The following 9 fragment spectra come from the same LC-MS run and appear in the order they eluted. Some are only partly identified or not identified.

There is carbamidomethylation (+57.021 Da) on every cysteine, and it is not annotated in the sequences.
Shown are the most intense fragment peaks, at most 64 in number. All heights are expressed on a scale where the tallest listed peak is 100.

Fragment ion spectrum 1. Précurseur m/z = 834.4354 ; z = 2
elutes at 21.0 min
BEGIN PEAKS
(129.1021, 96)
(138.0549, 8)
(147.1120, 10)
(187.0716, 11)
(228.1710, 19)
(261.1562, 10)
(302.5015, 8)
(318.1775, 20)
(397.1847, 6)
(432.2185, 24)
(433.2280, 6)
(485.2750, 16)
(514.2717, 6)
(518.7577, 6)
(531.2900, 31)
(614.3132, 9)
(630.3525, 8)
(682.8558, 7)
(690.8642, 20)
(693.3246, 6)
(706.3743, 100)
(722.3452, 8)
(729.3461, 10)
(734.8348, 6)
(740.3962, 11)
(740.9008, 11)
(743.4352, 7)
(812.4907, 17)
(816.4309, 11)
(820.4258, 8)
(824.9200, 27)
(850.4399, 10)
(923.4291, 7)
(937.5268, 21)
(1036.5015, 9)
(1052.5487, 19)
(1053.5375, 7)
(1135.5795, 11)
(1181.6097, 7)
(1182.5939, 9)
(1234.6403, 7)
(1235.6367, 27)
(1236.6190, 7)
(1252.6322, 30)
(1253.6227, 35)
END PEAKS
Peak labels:
ion	m/z
y1	147.1120
y2	261.1562
y3	318.1775
y4	432.2185
y5	531.2900
y6	630.3525
y7	743.4352
y9	937.5268
y10	1052.5487
y11	1181.6097
y12	1252.6322
y13++	690.8642
y14++	740.3962
b2	187.0716
b5	485.2750
b6	614.3132
b7	729.3461
b9	923.4291
b10	1036.5015
b10++	518.7577
b11	1135.5795
b12	1234.6403
y1-H2O	129.1021
y5-NH3	514.2717
precursor-NH3++	824.9200
internal-VK	228.1710
y14++ iso1	740.9008
b12 iso1	1235.6367
Best hit: GEVKAEDGHLVVNGNK with an M+2 precursor - 0.99
Modifications: none
Calculated mass: 1664.8482 Da
Matched intensity: 65%
Protein: Glyceraldehyde-3-phosphate dehydrogenase (100118170, A0A7M7QU19)
Neutral mass: 1666.856 Da (M+2 peak)

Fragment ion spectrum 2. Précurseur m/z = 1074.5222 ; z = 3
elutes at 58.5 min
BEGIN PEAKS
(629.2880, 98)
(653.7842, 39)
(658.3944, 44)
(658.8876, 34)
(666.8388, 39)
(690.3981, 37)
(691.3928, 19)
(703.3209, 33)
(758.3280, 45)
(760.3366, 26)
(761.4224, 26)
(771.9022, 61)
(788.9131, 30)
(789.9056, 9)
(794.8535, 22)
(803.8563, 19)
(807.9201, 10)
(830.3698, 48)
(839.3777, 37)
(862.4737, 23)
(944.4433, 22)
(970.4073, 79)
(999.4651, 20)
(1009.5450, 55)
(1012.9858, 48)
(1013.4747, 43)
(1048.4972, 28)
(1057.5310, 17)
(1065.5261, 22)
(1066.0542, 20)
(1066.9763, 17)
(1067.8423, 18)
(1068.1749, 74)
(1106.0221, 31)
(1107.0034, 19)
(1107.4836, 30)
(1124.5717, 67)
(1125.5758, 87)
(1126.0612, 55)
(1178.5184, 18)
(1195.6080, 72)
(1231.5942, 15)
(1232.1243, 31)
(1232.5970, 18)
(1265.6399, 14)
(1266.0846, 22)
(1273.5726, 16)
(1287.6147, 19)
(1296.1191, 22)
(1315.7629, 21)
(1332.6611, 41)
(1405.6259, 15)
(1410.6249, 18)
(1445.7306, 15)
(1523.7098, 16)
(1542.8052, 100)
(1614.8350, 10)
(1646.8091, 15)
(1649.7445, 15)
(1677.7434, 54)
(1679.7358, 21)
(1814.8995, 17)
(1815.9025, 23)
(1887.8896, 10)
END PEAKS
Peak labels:
ion	m/z
y6	690.3981
y7	761.4224
y8	862.4737
y9	1009.5450
y10	1124.5717
y11	1195.6080
y12	1332.6611
y12++	666.8388
y13	1445.7306
y14	1542.8052
y14++	771.9022
y17	1814.8995
y21++	1125.5758
y23++	1231.5942
y24++	1296.1191
b5	629.2880
b6	758.3280
b8	970.4073
b9	1107.4836
b10	1178.5184
b11++	653.7842
b12	1405.6259
b12++	703.3209
b13++	760.3366
b14++	803.8563
b15	1677.7434
b15++	839.3777
b17	1887.8896
b17++	944.4433
b18++	1012.9858
b19++	1048.4972
b20++	1106.0221
y24-NH3++	1287.6147
y28-NH3++	1523.7098
b14-H2O++	794.8535
b15-H2O++	830.3698
a15	1649.7445
precursor-H2O+++	1067.8423
precursor-NH3+++	1068.1749
y17 iso1	1815.9025
Best hit: REEVDEPDHAQVNSAPLHADFTAPTAFVR with an M+2 precursor - 0.99
Modifications: none
Calculated mass: 3218.5381 Da
Matched intensity: 74%
Protein: Uncharacterized protein (A0A7M7H8W7)
Neutral mass: 3220.545 Da (M+2 peak)

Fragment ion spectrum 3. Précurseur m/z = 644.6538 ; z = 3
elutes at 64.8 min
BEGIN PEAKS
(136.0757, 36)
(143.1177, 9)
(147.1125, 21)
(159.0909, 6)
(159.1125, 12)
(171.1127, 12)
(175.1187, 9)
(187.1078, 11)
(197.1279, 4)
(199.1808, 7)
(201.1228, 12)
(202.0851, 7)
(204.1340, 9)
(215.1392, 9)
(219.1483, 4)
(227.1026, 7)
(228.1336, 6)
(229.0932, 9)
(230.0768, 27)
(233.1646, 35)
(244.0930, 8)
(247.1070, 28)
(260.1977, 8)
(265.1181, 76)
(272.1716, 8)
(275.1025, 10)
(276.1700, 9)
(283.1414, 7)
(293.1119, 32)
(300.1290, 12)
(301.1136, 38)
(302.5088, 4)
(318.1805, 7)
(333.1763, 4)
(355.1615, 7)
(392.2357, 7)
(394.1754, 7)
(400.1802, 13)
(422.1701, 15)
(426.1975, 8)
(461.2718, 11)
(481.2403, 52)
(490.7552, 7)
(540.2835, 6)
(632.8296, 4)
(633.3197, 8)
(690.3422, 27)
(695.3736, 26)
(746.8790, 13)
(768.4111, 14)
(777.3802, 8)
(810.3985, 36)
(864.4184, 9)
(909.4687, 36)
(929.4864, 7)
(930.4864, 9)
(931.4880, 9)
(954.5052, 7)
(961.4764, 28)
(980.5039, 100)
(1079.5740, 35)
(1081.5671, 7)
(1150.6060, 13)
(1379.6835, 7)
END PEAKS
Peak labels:
ion	m/z
y1	147.1125
y2	204.1340
y3	333.1763
y4	461.2718
y6	695.3736
y7	810.3985
y8	909.4687
y9	980.5039
y9++	490.7552
y10	1079.5740
y11	1150.6060
y12++	632.8296
y13	1379.6835
y13++	690.3422
y14++	746.8790
b2	293.1119
y2-NH3	187.1078
b2-H2O	275.1025
b3-H2O	422.1701
a2	265.1181
internal-AV-CO	143.1177
internal-AV	171.1127
internal-N(+0.98)N	230.0768
internal-FK	276.1700
internal-N(+0.98)NA	301.1136
internal-N(+0.98)NAV	400.1802
imm Y	136.0757
Best hit: EYFIN(+0.98)NAVAVDSFKEGK - 0.60; else EYFINN(+0.98)AVAVDSFKEGK - 0.40
Neutral mass: 1930.940 Da

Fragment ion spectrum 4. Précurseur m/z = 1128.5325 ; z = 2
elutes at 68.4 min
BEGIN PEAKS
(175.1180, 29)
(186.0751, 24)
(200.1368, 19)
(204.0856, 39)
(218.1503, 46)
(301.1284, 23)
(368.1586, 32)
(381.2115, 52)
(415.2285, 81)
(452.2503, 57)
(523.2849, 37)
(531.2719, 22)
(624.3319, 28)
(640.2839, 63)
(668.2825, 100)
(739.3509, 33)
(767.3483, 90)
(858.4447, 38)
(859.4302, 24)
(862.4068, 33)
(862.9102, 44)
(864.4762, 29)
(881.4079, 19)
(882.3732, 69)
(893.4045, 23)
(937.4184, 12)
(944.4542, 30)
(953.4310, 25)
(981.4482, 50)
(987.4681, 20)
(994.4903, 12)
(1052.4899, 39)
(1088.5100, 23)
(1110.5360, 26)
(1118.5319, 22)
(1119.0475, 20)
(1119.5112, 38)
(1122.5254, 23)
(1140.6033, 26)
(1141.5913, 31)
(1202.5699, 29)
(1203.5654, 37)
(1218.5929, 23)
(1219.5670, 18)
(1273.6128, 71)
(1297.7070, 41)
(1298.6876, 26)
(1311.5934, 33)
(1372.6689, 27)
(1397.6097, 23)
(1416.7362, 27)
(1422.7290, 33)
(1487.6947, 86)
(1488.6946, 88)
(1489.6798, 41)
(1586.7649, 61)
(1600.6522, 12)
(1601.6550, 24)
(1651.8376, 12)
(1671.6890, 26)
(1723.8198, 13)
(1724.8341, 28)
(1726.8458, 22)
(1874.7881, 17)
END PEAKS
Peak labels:
ion	m/z
y2	218.1503
y3	381.2115
y4	452.2503
y5	523.2849
y6	624.3319
y8	858.4447
y9	987.4681
y10	1088.5100
y11	1202.5699
y12	1273.6128
y13	1372.6689
y14	1487.6947
y15	1586.7649
y16	1723.8198
y16++	862.4068
b3	368.1586
b5	668.2825
b6	767.3483
b7	882.3732
b8	981.4482
b9	1052.4899
b17++	937.4184
y2-H2O	200.1368
a5	640.2839
a6	739.3509
precursor-H2O++	1118.5319
internal-YH	301.1284
y16++ iso1	862.9102
y11 iso1	1203.5654
y14 iso1	1488.6946
y16 iso1	1724.8341
Best hit: FGYYHVDVANTESFTAAYAK with an M+2 precursor - 0.99
Modifications: none
Calculated mass: 2253.0378 Da
Matched intensity: 60%
Protein: Uncharacterized protein (A0A7M7H3I1)
Neutral mass: 2255.050 Da (M+2 peak)

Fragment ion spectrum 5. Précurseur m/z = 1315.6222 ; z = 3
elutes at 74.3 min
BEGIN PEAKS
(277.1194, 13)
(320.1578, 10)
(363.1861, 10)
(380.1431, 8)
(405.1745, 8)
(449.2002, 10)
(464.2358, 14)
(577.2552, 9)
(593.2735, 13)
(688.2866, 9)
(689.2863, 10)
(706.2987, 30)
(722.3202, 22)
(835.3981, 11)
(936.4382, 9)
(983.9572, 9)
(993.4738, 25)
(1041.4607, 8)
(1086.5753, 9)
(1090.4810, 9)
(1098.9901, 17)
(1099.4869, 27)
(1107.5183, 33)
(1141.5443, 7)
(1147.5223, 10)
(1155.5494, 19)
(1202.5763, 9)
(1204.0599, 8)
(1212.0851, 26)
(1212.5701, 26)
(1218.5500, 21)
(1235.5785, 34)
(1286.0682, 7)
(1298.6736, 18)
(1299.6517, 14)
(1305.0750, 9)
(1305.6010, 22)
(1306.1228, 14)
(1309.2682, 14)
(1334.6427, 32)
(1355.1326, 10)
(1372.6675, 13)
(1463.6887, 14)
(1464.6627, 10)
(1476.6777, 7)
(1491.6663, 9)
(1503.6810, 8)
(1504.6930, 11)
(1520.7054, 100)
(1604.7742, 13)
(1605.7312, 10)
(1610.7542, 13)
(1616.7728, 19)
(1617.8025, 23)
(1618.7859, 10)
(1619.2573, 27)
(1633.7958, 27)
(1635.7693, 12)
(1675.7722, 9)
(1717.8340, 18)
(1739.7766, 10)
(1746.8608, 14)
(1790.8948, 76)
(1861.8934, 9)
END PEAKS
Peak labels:
ion	m/z
y3	363.1861
y4	464.2358
y5	593.2735
y6	722.3202
y7	835.3981
y8	936.4382
y9	993.4738
y10	1107.5183
y11	1235.5785
y12	1334.6427
y13	1463.6887
y14	1520.7054
y15	1633.7958
y16	1746.8608
y17	1861.8934
y23++	1286.0682
y29++	1619.2573
b3	320.1578
b4	449.2002
b5	577.2552
b6	706.2987
b12	1372.6675
b17++	983.9572
b18++	1041.4607
b19++	1098.9901
b20++	1155.5494
b21++	1212.0851
b30++	1675.7722
y10-NH3	1090.4810
y11-NH3	1218.5500
y14-NH3	1503.6810
y15-NH3	1616.7728
y27-NH3++	1504.6930
y29-NH3++	1610.7542
b6-H2O	688.2866
b6-NH3	689.2863
precursor-NH3+++	1309.2682
internal-FE	277.1194
internal-FEQ	405.1745
b19++ iso1	1099.4869
Best hit: TAFEQEPDLNKVHDLNDDDLIGEVQNGTIEETSEK with an M+2 precursor - 0.99
Modifications: none
Calculated mass: 3941.8290 Da
Matched intensity: 67%
Protein: PPM-type phosphatase domain-containing protein (A0A7M7G8C3)
Neutral mass: 3943.845 Da (M+2 peak)

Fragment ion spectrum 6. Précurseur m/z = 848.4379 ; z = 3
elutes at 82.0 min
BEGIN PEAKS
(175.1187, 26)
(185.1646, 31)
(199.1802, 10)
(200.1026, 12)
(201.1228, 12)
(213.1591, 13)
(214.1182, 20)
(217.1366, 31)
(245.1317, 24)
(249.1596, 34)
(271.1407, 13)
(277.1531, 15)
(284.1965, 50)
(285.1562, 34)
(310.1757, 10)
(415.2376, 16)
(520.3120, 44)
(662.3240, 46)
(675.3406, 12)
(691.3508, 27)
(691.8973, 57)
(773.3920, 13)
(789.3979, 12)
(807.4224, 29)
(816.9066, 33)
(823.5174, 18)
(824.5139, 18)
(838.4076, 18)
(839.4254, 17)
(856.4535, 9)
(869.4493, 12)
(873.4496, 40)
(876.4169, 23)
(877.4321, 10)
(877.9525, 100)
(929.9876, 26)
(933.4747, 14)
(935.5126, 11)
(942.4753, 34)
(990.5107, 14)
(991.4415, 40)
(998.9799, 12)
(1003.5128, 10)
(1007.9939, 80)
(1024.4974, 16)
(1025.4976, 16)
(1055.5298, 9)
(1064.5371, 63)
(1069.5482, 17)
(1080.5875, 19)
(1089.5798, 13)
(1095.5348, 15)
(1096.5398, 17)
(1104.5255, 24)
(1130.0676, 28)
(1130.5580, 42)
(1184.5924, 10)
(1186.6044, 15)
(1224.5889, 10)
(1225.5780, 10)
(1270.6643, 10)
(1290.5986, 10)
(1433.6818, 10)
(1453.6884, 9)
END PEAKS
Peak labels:
ion	m/z
y1	175.1187
y11++	691.8973
y14++	877.9525
y15++	942.4753
y16++	1007.9939
y17++	1064.5371
y19++	1186.6044
b3	284.1965
b4	415.2376
b20++	1184.5924
y15-H2O++	933.4747
y16-H2O++	998.9799
y17-H2O++	1055.5298
Best hit: GILMLMEPCDHILETTFPLRR with an M+1 precursor - 0.90
Modifications: only the fixed ones
Calculated mass: 2541.2906 Da
Matched intensity: 33%
Protein: glutamate dehydrogenase [NAD(P)(+)] (100123602, A0A7M7GH58)
Neutral mass: 2542.292 Da (M+1 peak)

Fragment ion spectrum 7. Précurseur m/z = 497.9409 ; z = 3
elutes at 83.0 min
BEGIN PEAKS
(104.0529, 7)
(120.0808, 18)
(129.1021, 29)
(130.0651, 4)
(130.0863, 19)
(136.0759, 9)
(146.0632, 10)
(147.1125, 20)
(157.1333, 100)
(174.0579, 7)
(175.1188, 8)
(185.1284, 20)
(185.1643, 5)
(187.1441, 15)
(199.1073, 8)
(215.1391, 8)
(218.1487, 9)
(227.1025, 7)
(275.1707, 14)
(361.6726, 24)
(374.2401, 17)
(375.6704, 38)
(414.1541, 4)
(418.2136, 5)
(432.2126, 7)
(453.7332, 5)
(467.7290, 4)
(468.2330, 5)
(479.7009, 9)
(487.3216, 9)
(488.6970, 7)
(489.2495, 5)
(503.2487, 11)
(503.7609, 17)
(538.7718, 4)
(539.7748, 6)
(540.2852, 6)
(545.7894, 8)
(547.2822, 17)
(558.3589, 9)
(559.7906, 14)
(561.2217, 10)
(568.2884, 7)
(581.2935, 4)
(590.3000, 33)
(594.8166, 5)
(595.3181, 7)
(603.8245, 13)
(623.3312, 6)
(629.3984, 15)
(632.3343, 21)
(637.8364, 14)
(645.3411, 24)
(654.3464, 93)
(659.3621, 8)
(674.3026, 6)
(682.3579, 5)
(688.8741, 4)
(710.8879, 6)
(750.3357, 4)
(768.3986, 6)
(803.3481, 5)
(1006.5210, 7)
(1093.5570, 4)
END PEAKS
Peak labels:
ion	m/z
y1	147.1125
y2	218.1487
y3	275.1707
y4	374.2401
y5	487.3216
y6	558.3589
y7	629.3984
y10	1006.5210
y10++	503.7609
y11	1093.5570
y11++	547.2822
y12++	603.8245
y13++	654.3464
y14++	710.8879
b2	185.1284
b7	750.3357
y1-H2O	129.1021
y1-NH3	130.0863
y11-NH3++	538.7718
y12-H2O++	594.8166
y12-NH3++	595.3181
y13-H2O++	645.3411
a2	157.1333
internal-IT-CO	187.1441
internal-IT	215.1391
Best hit: AITLSPELAALVGAK and a calcium ion in place of two protons (+37.947 Da), position not fixed by the fragments - 0.90
Protein: Upstream activation factor subunit spp27 (A0A7M7GD48)
Neutral mass: 1490.801 Da

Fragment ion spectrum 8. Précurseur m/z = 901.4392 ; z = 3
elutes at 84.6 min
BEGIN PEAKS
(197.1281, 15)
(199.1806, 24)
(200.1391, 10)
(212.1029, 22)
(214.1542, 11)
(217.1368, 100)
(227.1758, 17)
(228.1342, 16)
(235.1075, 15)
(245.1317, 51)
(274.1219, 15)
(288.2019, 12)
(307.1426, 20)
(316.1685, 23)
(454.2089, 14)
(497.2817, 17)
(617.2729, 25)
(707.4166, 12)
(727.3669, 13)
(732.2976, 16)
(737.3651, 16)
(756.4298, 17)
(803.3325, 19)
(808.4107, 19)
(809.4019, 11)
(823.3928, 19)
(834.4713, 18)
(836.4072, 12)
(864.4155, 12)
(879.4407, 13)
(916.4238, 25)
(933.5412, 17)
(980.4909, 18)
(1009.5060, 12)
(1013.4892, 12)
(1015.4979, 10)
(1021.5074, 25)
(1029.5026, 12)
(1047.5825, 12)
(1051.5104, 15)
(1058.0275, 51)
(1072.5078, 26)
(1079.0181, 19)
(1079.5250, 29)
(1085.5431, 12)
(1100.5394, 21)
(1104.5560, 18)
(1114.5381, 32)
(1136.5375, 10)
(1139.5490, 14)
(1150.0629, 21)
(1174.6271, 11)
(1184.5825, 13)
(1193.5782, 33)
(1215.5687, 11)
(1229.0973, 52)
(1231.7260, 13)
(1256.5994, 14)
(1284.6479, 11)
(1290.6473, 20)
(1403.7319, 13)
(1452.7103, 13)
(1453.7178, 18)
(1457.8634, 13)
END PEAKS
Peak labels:
ion	m/z
y2	307.1426
y3	454.2089
y4	617.2729
y5	732.2976
y6	803.3325
y7	916.4238
y8	1029.5026
y9	1100.5394
y10	1215.5687
y15++	864.4155
y18++	1021.5074
y19++	1079.0181
y20++	1114.5381
y21++	1150.0629
y22++	1193.5782
y23++	1229.0973
b2	245.1317
b3	316.1685
y22-H2O++	1184.5825
b11-H2O	1013.4892
a2	217.1368
internal-IL-CO	199.1806
internal-QV-CO	200.1391
internal-IL	227.1758
internal-QV	228.1342
y19++ iso1	1079.5250
Best hit: MLASAADSQVGGREIDAILADYFCK with an M+1 precursor - 0.99
Modifications: only the fixed ones
Calculated mass: 2700.2887 Da
Matched intensity: 52%
Neutral mass: 2701.296 Da (M+1 peak)

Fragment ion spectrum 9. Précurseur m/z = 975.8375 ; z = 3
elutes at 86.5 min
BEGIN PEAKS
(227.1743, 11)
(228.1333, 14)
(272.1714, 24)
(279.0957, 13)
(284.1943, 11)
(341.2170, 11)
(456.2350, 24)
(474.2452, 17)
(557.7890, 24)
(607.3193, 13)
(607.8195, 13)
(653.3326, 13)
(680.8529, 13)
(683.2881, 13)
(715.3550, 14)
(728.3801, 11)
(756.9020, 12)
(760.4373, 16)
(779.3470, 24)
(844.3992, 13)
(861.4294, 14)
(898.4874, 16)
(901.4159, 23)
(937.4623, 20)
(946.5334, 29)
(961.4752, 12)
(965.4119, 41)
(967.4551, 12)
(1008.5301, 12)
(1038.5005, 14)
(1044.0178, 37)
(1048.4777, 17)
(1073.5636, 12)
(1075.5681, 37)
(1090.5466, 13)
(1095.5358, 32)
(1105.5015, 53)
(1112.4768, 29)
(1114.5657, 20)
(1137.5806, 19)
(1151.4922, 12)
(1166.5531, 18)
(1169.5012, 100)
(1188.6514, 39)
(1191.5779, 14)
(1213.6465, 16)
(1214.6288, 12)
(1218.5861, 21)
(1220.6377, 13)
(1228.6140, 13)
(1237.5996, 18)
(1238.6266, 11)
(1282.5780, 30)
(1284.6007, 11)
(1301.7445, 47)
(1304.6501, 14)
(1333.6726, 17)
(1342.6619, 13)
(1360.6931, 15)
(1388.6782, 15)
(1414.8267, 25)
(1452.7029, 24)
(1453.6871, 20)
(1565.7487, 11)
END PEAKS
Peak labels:
ion	m/z
y2	272.1714
y3	474.2452
y6	779.3470
y8	965.4119
y9	1112.4768
y10	1169.5012
y11	1282.5780
y13	1452.7029
y14	1565.7487
b6	728.3801
b8	898.4874
b10	1114.5657
b10++	557.7890
b11	1213.6465
b11++	607.3193
b12	1360.6931
b12++	680.8529
y3-H2O	456.2350
y8-CH4SO	901.4159
y9-CH4SO	1048.4777
y10-CH4SO	1105.5015
y10-H2O	1151.4922
y20-H2O++	1090.5466
y22-H2O++	1218.5861
b14-H2O++	756.9020
internal-IGL	284.1943
internal-GLIG	341.2170
b11++ iso1	607.8195
Best hit: TELKQQGITDVFIGLIGFGEGM(+15.99)TW(+15.99)PR - 0.75; else other - 0.25
Neutral mass: 2924.491 Da

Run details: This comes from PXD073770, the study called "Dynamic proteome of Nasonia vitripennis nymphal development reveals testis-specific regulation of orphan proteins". Source species: Nasonia vitripennis. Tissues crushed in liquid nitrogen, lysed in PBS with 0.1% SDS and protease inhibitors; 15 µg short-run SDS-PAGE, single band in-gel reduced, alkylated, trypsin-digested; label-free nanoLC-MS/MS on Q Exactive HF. Peptides were generated by digestion with trypsin. Data were collected on Q Exactive HF.